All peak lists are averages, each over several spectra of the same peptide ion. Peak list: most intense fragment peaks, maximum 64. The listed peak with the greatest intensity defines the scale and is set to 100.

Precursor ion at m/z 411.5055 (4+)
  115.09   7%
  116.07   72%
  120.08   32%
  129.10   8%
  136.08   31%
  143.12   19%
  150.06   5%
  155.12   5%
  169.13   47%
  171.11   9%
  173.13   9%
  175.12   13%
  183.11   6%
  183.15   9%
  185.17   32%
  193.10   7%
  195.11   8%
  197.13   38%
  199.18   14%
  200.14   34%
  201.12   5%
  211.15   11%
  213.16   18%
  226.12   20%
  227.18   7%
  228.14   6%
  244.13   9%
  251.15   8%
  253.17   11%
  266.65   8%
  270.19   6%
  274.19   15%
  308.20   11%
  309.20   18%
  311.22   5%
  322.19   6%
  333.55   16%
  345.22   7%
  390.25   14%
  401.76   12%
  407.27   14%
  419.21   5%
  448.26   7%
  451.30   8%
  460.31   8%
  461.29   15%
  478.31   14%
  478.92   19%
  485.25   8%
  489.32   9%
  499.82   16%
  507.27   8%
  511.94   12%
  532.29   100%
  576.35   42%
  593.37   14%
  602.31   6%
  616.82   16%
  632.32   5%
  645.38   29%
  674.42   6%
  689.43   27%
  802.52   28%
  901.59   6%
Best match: LRFDLPVLLSVSRK
Certainty: 99%
PTMs: none | Molecular formula: C76H131N21O19 | Calculated mass: 1641.9930 Da | Explained intensity: 37% | Bond coverage: 9 of 13
Peak identities: {"imm F": 120.08, "y1-H2O": 129.10, "b2-NH3": 253.17, "b4^2+": 266.65, "b2": 270.19, "y9^3+": 333.55, "y6^2+": 345.22, "y3": 390.25, "y7^2+": 401.76, "int RFD": 419.21, "y8^2+": 451.30, "y4": 489.32, "y9^2+": 499.82, "b4": 532.29, "y5": 576.35, "b5": 645.38, "y6": 689.43, "y7": 802.52, "y8": 901.59}

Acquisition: Sample source (organism): Escherichia coli. Tandem mass spectra were obtained by HCD.